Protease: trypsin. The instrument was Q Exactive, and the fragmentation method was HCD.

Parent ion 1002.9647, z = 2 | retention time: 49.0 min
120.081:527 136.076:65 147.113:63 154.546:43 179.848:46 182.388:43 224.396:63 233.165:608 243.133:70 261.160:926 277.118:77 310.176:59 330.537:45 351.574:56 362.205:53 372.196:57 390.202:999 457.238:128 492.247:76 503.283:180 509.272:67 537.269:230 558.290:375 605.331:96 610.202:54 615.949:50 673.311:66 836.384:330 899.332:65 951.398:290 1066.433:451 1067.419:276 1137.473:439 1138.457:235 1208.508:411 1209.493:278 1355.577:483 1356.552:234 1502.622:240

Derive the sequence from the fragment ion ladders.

Since the precursor at m/z 1002.9647 has charge 2+, its neutral mass is 2003.915 Da.

y ions read from the C-terminal end; the starting point is water plus a proton (19.018):
y1 147.113: +128.095 = K
y2 310.176: +163.063 = Y
y3 457.238: +147.062 = F
y4 558.290: +101.052 = T
y5 673.311: +115.021 = D
y6 836.384: +163.073 = Y
y7 951.398: +115.014 = D
y8 1066.433: +115.035 = possibly D
y9 1137.473: +71.040 = A
y10 1208.508: +71.035 = A
y11 1355.577: +147.069 = F
Gap between the last y ion and the whole peptide (MH+): 649.35 = an unassigned stretch

b ladder (N-terminus first), start = proton (1.007):
b2 261.160: +260.153 = a mass that would fit F + L/I
b3 390.202: +129.042 = E
b4 503.283: +113.081 = L/I

The complement of y 1355.577 lies 147.07 from b 503.283: F

Sequence with mass gaps: [260.153 Da]ELFFAA[115.035 Da]DYDTFYK. Each L may be isoleucine.

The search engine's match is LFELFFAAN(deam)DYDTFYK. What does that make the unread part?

The gap of 260.153 is LF, calculated 260.152.
The gap of 115.035 is N(deam), calculated 115.027.
The whole peptide comes to 2003.919 Da, against 2003.915 measured.

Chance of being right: 99%
Marked peaks: imm(F) at 120.081, imm(Y) at 136.076, y1 at 147.113, a2 at 233.165, EL internal at 243.133, b2 at 261.160, FE internal at 277.118, y2 at 310.176, a3 at 362.205, b3-H2O at 372.196, b3 at 390.202, y3 at 457.238, b4 at 503.283, FELF internal at 537.269, y4 at 558.290, y5 at 673.311, y6 at 836.384, y7 at 951.398, y8 at 1066.433, y9 at 1137.473, y10 at 1208.508, y11 at 1355.577, y12 at 1502.622